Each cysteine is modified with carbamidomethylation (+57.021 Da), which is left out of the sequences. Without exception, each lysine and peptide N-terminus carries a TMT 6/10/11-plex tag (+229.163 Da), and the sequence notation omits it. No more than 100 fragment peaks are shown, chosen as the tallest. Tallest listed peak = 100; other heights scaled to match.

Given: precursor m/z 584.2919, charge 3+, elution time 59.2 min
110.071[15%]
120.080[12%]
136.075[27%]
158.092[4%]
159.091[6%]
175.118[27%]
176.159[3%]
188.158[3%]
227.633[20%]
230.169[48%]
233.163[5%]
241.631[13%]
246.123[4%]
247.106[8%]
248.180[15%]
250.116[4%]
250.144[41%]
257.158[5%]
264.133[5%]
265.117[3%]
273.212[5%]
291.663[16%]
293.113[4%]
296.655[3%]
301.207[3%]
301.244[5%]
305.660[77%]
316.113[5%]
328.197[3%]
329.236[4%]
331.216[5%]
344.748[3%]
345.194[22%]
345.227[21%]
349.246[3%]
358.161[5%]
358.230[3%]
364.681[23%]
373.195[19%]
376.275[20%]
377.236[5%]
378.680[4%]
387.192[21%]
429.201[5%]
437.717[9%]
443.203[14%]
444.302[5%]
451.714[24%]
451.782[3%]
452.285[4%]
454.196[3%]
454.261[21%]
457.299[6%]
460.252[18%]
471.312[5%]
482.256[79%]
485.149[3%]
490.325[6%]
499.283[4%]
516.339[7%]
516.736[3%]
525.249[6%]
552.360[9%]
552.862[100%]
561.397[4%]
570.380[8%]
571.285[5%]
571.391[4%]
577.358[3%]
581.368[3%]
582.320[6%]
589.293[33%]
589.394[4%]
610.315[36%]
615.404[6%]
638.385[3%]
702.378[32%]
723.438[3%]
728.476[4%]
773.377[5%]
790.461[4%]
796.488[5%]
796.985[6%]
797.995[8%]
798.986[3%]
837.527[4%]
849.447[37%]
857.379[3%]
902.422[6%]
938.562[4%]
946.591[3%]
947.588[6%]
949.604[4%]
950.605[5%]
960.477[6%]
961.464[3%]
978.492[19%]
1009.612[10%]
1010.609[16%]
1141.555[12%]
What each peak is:
m/z 110.071: H immonium
m/z 120.080: F immonium
m/z 136.075: Y immonium
m/z 158.092: y1-NH3
m/z 175.118: y1
m/z 230.169: intact tag
m/z 241.631: b2++
m/z 257.158: y2-NH3
m/z 265.117: internal YQ(deam)-CO
m/z 293.113: internal YQ(deam)
m/z 296.655: b3-H2O++
m/z 305.660: b3++
m/z 316.113: internal EDA
m/z 328.197: y3-NH3
m/z 345.194: b1
m/z 345.227: y3
m/z 358.161: internal LED
m/z 378.680: b4-NH3++
m/z 387.192: b4++
m/z 429.201: internal LEDA
m/z 443.203: b5-NH3++
m/z 451.714: b5++
m/z 454.261: a2
m/z 460.252: y4
m/z 482.256: b2
m/z 516.736: b6-NH3++
m/z 525.249: b6++
m/z 571.285: y9++
m/z 582.320: a3
m/z 589.293: y5
m/z 610.315: b3
m/z 702.378: y6
m/z 773.377: b4
m/z 849.447: y7
m/z 902.422: b5
m/z 960.477: y8-H2O
m/z 961.464: y8-NH3
m/z 978.492: y8
m/z 1141.555: y9
What it could be:
- DHQYQ(deam)FLEDAVR, 0.99
Modifications: deamidation on Q5
Molecular formula: C75[13C]4H116N19[15N]O25
Measured neutral mass: 1749.854 Da
Order not shown by the fragments: A10-V11

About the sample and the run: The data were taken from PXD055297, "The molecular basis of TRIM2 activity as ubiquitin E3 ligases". The study covers Homo sapiens and Mus musculus. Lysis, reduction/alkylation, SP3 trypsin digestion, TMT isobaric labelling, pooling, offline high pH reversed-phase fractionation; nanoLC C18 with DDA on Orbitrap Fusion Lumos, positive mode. Sample conditions: method: TMT isobaric labelling, high pH reversed-phase fractionation, nanoLC-MS/MS DDA; fraction: fraction 7. The protease used was trypsin. Fragmentation | HCD.